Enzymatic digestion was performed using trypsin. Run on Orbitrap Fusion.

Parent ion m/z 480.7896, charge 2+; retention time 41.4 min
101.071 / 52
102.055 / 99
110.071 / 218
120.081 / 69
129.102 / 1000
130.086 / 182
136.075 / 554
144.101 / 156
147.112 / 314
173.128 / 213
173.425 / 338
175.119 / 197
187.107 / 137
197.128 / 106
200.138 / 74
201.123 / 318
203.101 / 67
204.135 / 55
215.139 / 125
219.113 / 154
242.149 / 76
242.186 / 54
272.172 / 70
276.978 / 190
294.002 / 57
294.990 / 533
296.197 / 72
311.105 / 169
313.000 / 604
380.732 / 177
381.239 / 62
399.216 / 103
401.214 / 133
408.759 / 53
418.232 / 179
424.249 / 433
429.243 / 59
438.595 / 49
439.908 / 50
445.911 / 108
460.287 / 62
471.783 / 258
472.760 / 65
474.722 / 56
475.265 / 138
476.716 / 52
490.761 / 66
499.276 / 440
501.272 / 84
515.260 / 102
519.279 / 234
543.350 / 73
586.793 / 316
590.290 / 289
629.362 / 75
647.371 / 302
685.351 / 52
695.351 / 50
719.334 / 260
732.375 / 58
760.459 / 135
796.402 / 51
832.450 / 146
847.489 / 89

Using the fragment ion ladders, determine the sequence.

Neutral mass 959.565 Da (precursor m/z 480.7896, 2+).

y ladder (C-terminus first), start = water + proton (19.018):
y1 147.112: +128.094 = K
y? 418.232: +271.120 = a gap, perhaps D + R
y? 519.279: +101.047 = T
y? 647.371: +128.092 = K
y? 760.459: +113.088 = L/I
y? 847.489: +87.030 = S
What is left from the last y ion to MH+: 113.08 = L/I

From a start of one proton (1.007), the b ions read from the N-terminal end:
b2 201.123: +200.116 = a gap, perhaps L/I + S, or T + V
b? 543.350: +342.227 = a stretch of undetermined residues

From these steps alone: LSLKT[gap 271.120]K. Leu and Ile weigh the same, so both are written L.

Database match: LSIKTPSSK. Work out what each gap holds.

271.120 Da is PSS, whose residues add up to 271.117.
Calculated mass 959.565 Da; observed 959.565 Da.

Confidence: 99%
Labelled peaks:
- 147.112: y(1)
- 418.232: y(4)
- 519.279: y(5)
- 647.371: y(6)
- 760.459: y(7)
- 380.732: y(7)^2
- 847.489: y(8)
- 424.249: y(8)^2
- 201.123: b(2)
- 543.350: b(5)
- 129.102: y(1)-18
- 130.086: y(1)-17
- 501.272: y(5)-18
- 629.362: y(6)-18
- 296.197: b(3)-18
- 173.128: a(2)
- 471.783: precursor-18^2